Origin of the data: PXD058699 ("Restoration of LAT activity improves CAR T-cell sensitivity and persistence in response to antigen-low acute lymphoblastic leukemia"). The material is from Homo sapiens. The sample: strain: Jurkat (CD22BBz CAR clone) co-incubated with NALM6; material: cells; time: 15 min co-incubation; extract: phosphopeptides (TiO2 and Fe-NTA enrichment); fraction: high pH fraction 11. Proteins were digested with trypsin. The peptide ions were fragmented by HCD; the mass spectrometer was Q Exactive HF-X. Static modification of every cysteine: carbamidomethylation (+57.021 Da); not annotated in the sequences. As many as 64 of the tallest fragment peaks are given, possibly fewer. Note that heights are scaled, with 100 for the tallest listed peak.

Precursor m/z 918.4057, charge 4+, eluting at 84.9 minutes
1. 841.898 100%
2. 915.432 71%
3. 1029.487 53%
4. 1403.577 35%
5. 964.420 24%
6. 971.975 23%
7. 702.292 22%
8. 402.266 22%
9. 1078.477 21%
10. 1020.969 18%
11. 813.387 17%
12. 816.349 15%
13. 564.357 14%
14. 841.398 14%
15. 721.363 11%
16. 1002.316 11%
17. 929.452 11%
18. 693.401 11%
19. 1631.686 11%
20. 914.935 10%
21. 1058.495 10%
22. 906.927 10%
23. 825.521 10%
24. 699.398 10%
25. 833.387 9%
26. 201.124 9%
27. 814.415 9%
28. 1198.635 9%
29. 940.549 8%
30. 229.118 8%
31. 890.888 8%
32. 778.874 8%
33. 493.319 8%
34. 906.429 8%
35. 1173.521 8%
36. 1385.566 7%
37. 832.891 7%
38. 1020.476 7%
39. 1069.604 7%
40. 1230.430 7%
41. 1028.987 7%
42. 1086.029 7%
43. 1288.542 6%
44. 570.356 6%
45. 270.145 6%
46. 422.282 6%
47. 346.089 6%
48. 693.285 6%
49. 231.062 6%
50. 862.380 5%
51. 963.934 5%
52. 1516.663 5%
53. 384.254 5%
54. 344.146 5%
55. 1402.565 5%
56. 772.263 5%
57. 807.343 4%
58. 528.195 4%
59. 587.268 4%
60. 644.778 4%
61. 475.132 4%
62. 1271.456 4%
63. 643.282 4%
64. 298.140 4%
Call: no peptide assigned
Observed mass: 3669.594 Da